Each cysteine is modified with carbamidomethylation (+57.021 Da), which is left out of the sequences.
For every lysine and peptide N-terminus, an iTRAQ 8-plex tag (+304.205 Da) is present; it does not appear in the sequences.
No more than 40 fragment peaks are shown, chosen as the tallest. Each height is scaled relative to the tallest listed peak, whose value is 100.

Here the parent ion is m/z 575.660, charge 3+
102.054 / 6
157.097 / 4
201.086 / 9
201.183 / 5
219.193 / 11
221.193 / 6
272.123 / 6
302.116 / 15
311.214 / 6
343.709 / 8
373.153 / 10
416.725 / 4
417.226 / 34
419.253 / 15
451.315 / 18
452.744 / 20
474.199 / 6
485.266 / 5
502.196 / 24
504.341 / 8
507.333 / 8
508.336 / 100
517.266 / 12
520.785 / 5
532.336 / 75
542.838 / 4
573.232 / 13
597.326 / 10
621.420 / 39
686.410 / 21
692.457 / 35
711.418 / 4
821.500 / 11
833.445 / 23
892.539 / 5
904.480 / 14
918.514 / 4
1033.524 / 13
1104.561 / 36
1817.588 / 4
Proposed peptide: NLPGM(+15.99)AEALGK
Confidence: very high, 99%
Modified residues: oxidation on M5; Chemical formula: C61[13C]14H129N19[15N]2O22S; Intensity explained: 78%; Backbone bonds with an ion: 9 of 10
Marked peaks: y1 (451.32) | y2 (508.34) | y3 (621.42) | y3²⁺ (311.21) | y4 (692.46) | y5 (821.50) | y6 (892.54) | y9²⁺ (597.33) | b1 (419.25) | b2 (532.34) | b4 (686.41) | b5 (833.45) | b6 (904.48) | b7 (1033.52) | b8 (1104.56) | a2 (504.34) | int(AE) (201.09) | int(AEA) (272.12) | int(PGM(+15.99)) (302.12) | int(PGM(+15.99)A) (373.15) | int(PGM(+15.99)AE) (502.20) | int(PGM(+15.99)AEA) (573.23) | imm. E (102.05)

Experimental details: Sample: Phaeodactylum tricornutum. Data acquired on LTQ Orbitrap Velos.